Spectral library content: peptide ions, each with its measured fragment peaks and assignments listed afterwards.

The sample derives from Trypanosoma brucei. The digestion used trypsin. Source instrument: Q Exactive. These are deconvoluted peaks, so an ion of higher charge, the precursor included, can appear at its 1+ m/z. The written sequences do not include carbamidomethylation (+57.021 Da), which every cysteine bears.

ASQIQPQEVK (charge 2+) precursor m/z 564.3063
101.071 459 [imm(Q)]
102.055 72 [imm(E)]
110.072 140
129.066 58
129.103 141 [y1-H2O]
130.087 60 [y1-NH3]
131.082 54 [a2]
147.113 106 [y1]
159.077 62 [b2]
175.119 91
197.129 52
216.098 108
223.156 72
226.083 171
226.118 73
244.093 78
246.156 49
246.181 87 [y2]
251.151 62
258.108 63
269.125 176 [b3-H2O]
287.135 140 [b3]
297.121 100
309.120 57
355.161 153 [internal PQE]
400.220 48 [b4]
454.231 100 [internal PQEV]
513.315 999
600.335 744 [y5]
628.344 117
710.385 107 [y6-H2O]
711.371 274 [y6-NH3]
728.395 95 [y6]
814.406 175
841.479 223 [y7]
877.428 135
885.441 105
951.528 81 [y8-H2O]
990.504 57
1127.573 100
Confidence: 99%